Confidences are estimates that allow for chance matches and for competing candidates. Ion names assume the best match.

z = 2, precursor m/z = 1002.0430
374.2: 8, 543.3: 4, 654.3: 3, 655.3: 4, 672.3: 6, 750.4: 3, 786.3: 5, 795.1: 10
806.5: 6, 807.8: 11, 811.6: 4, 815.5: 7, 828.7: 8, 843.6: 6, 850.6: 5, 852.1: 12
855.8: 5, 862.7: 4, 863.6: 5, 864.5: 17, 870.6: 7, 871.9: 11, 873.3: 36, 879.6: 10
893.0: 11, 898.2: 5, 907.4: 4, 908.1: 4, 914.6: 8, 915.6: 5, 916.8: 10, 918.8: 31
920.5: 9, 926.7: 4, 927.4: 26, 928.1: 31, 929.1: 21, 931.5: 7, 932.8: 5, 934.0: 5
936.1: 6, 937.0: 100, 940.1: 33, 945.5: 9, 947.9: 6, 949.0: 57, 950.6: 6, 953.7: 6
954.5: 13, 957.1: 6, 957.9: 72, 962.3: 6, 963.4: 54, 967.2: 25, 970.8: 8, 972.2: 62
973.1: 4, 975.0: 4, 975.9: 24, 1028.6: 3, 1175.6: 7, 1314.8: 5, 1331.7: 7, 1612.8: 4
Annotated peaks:
- 374.2: y4
- 843.6: y8
- 914.6: y9
- 1028.6: y10
- 1175.6: y11
- 1331.7: y12
- 795.1: y14++
- 873.3: y15++
- 543.3: b4
- 672.3: b5
- 879.6: b15++
- 957.9: b16++
- 1314.8: y12-NH3
- 654.3: b5-H2O
- 655.3: b5-NH3
- 811.6: b6-NH3
- 1612.8: b13-NH3
- 915.6: y9 isotope
Best match: EERKERFNAKVIEAGRA
ID confidence: secure
Precursor mass error: +0.3 ppm
Bond coverage: 11 of 16
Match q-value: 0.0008
Measured neutral mass: 2002.071 Da
Cleavage: one end was not made by the enzyme
Order taken from the database: K10-E13, A14-G15

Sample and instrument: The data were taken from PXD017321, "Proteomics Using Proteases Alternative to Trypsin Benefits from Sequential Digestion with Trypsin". Source species: Schizosaccharomyces pombe OY26. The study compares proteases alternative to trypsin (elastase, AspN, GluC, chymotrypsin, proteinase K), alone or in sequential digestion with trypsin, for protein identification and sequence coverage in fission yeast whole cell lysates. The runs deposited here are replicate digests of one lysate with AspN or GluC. Proteins were proteolysed with Asp-N. Instrument: LTQ Orbitrap Elite, CID. Expect fragment mass errors of up to 0.5 m/z.